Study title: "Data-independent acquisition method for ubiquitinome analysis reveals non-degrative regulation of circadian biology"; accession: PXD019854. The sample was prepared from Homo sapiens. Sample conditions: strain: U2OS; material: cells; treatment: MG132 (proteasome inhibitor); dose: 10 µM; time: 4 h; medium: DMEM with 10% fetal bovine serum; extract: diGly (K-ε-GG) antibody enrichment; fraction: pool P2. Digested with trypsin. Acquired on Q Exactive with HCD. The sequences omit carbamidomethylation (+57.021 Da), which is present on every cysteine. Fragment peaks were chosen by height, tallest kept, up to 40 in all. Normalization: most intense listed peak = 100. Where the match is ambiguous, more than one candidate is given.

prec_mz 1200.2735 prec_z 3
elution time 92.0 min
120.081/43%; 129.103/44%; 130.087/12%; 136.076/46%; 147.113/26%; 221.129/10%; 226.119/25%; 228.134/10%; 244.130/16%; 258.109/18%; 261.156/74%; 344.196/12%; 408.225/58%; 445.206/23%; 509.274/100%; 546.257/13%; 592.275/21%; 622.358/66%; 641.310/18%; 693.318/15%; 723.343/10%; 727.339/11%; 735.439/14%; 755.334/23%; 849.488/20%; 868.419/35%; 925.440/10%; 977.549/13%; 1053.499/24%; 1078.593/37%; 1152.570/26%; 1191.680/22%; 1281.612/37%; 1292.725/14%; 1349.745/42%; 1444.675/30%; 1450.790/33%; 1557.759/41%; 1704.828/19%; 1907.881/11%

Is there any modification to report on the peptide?
Yes - a diglycine remnant of ubiquitin on K18.

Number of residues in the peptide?
31 residues in total.

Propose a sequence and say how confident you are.
STSLNDHLGQVEYIFSDK(+114.04)TGTLTQNILTFNK (almost certain, 99%)

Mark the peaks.
147.113 -> y1 | 261.156 -> y2 | 408.225 -> y3 | 509.274 -> y4 | 622.358 -> y5 | 735.439 -> y6 | 849.488 -> y7 | 977.549 -> y8 | 1078.593 -> y9 | 1191.680 -> y10 | 1292.725 -> y11 | 1349.745 -> y12 | 1450.790 -> y13 | 755.334 -> b7 | 868.419 -> b8 | 925.440 -> b9 | 1053.499 -> b10 | 1152.570 -> b11 | 1281.612 -> b12 | 641.310 -> b12(2+) | 1444.675 -> b13 | 1557.759 -> b14 | 1704.828 -> b15 | 129.103 -> y1-H2O | 130.087 -> y1-NH3 | 244.130 -> y2-NH3 | 258.109 -> b3-H2O | 727.339 -> a7 | 228.134 -> int LN | 344.196 -> int K(+114.04)T | 445.206 -> int SDK(+114.04) | 546.257 -> int SDK(+114.04)T | 592.275 -> int FSDK(+114.04) | 120.081 -> immonium F | 136.076 -> immonium Y

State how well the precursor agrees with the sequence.
With a calculated m/z of 1200.2723, the error comes to +1.0 ppm.